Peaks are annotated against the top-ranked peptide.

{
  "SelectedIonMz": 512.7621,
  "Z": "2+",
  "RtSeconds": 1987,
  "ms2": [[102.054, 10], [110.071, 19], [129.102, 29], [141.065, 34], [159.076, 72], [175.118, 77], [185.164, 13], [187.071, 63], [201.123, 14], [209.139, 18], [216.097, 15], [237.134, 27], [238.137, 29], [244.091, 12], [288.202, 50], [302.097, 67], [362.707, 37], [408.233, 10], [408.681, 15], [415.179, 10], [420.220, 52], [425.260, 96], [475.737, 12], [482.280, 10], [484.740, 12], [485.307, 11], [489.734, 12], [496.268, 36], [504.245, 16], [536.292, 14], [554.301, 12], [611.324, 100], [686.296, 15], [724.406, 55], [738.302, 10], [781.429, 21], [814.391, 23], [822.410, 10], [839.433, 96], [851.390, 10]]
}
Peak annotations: 102.054 [E immonium], 110.071 [H immonium], 159.076 [a2], 175.118 [y1], 187.071 [b2], 216.097 [internal EN-28], 244.091 [internal EN], 288.202 [y2], 362.707 [y5^2], 408.233 [y3-17], 425.260 [y3], 475.737 [y7-17^2], 504.245 [parent-17^2], 611.324 [y4], 724.406 [y5]
Candidate peptides:
* GENLE[Carbamidomethyl]HLR - 0.55
* GE[Carbamidomethyl]NLEHLR - 0.15
* anything else - 0.30
Same sequence; the site is what is uncertain.
Precursor neutral mass: 1023.510 Da

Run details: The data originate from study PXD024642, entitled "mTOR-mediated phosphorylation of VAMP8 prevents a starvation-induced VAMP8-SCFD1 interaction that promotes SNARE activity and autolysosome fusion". Biological source: Homo sapiens. Digestion enzyme: trypsin. Acquired on LTQ Orbitrap with HCD.